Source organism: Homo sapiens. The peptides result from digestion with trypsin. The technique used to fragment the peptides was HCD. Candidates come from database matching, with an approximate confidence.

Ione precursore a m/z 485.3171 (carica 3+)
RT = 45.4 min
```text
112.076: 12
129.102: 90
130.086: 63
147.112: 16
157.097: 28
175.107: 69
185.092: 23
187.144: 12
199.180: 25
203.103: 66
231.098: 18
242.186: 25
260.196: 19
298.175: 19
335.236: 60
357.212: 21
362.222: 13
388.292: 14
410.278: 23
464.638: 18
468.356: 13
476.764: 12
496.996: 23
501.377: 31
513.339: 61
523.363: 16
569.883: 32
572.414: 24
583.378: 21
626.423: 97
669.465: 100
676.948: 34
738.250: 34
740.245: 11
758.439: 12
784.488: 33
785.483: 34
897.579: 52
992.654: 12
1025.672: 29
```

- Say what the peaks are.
  y1 +K (147.112) | y2 +I (260.196) | y3 +K (388.292) | y4 +L (501.377) | y5 +A (572.414) | y6 +P (669.465) | y6++ (335.236) | y7 +D (784.488) | y8 +I (897.579) | y9 +K (1025.672) | y9++ (513.339) | y10++ +I (569.883) | y11++ +L (626.423) | y12++ +T (676.948) | b2 +TT (203.103) | b7 (785.483) | y1-H2O (129.102) | y1-NH3 (130.086) | y2-H2O (242.186) | b2-H2O (185.092) | b3-H2O (298.175) | a2 (175.107) | int(KID) (357.212) | int(PALK) (410.278) | int(LIKI) (468.356) | int(PALKI) (523.363)

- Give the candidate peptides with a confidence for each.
  TTLIKIDPALKIK, probability 99%

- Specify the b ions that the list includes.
  b2 and b7.

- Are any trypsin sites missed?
  2, C-terminal to K5 and K11.

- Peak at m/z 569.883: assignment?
  The signal at m/z 569.883 is annotated y10++: the last 10 residues (IKIDPALKIK), charge 2+.

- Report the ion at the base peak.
  The ion y6 gives the peak at m/z 669.465; it corresponds to the last 6 residues (PALKIK), charge 1+.